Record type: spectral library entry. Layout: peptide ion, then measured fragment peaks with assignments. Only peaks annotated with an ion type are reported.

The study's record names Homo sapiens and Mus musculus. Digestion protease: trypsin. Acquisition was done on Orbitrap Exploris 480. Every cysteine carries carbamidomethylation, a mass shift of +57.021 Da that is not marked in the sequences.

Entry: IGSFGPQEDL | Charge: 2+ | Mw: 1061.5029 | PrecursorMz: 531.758
productMz=931.416; int=4.2; id=b9
productMz=816.381; int=1.4; id=b8
productMz=798.377; int=1.6; id=b8-H2O
productMz=687.346; int=4.3; id=b7
productMz=669.332; int=2.5; id=b7-H2O
productMz=658.303; int=3.3; id=y6
productMz=601.281; int=10.8; id=y5
productMz=584.257; int=2.9; id=y5-NH3
productMz=486.219; int=7.0; id=y4-H2O
productMz=470.188; int=33.2; id=internal PQED
productMz=462.234; int=14.5; id=b5
productMz=444.224; int=10.5; id=b5-H2O
productMz=434.240; int=12.6; id=a5
productMz=430.208; int=5.0; id=internal FGPQ
productMz=412.182; int=12.5; id=internal GPQE
productMz=387.203; int=7.5; id=b4-H2O
productMz=373.135; int=7.6; id=internal QED
productMz=355.161; int=19.8; id=internal PQE
productMz=349.150; int=22.7; id=internal GSFG
productMz=283.139; int=29.5; id=internal GPQ
productMz=258.144; int=28.6; id=b3
productMz=247.128; int=53.8; id=y2
productMz=245.076; int=13.1; id=internal ED
productMz=240.134; int=24.5; id=b3-H2O
productMz=227.066; int=18.6; id=internal ED-H2O
productMz=226.118; int=56.2; id=internal PQ
productMz=198.123; int=8.5; id=internal PQ-CO
productMz=171.112; int=39.6; id=b2
productMz=155.081; int=20.0; id=internal GP
productMz=143.117; int=9.8; id=a2
productMz=132.102; int=100.0; id=y1
productMz=127.086; int=14.7; id=internal GP-CO
productMz=120.081; int=36.6; id=imm. F
$$$$
Match probability: 99%

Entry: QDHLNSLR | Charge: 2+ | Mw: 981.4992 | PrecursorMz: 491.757
productMz=854.444; int=9.6; id=y7
productMz=808.393; int=1.9; id=b7
productMz=739.420; int=48.9; id=y6
productMz=722.397; int=3.8; id=y6-NH3
productMz=678.283; int=4.9; id=b6-NH3
productMz=677.299; int=2.4; id=b6-H2O
productMz=602.362; int=100.0; id=y5
productMz=591.252; int=5.6; id=b5-NH3
productMz=590.268; int=2.6; id=b5-H2O
productMz=585.337; int=6.0; id=y5-NH3
productMz=584.349; int=2.3; id=y5-H2O
productMz=489.278; int=96.6; id=y4
productMz=483.246; int=41.7; id=p-NH3 2+
productMz=482.751; int=38.8; id=p-H2O 2+
productMz=472.251; int=14.1; id=y4-NH3
productMz=381.152; int=8.3; id=b3
productMz=375.235; int=19.4; id=y3
productMz=370.214; int=52.6; id=y6 2+
productMz=364.125; int=61.2; id=b3-NH3
productMz=363.141; int=18.0; id=b3-H2O
productMz=288.203; int=5.9; id=y2
productMz=253.093; int=10.4; id=internal DH
productMz=251.150; int=12.5; id=internal HL
productMz=227.066; int=6.6; id=b2-NH3
productMz=226.082; int=30.9; id=b2-H2O
productMz=223.155; int=15.2; id=internal HL-CO
productMz=201.123; int=7.1; id=internal SL
productMz=175.119; int=79.3; id=y1
productMz=158.092; int=16.6; id=y1-NH3
$$$$
Match probability: 99%